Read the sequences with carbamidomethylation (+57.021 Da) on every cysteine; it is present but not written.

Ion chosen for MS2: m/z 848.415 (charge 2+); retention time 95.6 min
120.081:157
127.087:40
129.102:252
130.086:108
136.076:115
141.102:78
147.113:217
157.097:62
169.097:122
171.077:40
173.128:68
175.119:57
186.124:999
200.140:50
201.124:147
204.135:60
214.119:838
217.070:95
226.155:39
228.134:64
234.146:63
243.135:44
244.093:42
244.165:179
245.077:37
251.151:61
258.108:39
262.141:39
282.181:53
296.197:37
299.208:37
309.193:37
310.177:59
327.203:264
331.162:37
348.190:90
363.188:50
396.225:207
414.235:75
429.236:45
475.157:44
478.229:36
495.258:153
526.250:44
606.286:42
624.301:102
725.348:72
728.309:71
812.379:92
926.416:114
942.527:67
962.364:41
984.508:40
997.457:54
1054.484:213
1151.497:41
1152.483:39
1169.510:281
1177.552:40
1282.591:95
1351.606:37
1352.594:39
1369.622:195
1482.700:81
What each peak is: [(147.11, "y1"), (234.15, "y2"), (348.19, "y3"), (495.26, "y4"), (624.30, "y5"), (725.35, "y6"), (812.38, "y7"), (926.42, "y8"), (997.46, "y9"), (1054.48, "y10"), (1169.51, "y11"), (1282.59, "y12"), (1369.62, "y13"), (1482.70, "y14"), (214.12, "b2"), (327.20, "b3"), (414.24, "b4"), (129.10, "y1-H2O"), (130.09, "y1-NH3"), (331.16, "y3-NH3"), (478.23, "y4-NH3"), (606.29, "y5-H2O"), (1151.50, "y11-H2O"), (1152.48, "y11-NH3"), (1351.61, "y13-H2O"), (1352.59, "y13-NH3"), (309.19, "b3-H2O"), (310.18, "b3-NH3"), (396.23, "b4-H2O"), (186.12, "a2"), (299.21, "a3"), (173.13, "int. LS-CO"), (201.12, "int. LS"), (244.09, "int. DGA"), (429.24, "int. LSID"), (120.08, "imm F")]
Peptide call: NVLSIDGANSTEFNSK
Reliability: firm, 99%
Modifications: none; Monoisotopic mass: 1694.8111 Da; Backbone bonds with an ion: 14 of 15; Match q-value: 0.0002; Source protein: CTP synthase (ctps-1, A0A8S4QD99); Residues: 439-454; Species: Caenorhabditis elegans; Measured neutral mass: 1694.815 Da; Order taken from the database: N1-V2

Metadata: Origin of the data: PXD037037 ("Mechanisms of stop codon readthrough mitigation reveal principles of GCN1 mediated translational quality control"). Species in the dataset: Caenorhabditis elegans and Homo sapiens. Protease: trypsin. Measured on Q Exactive HF (HCD).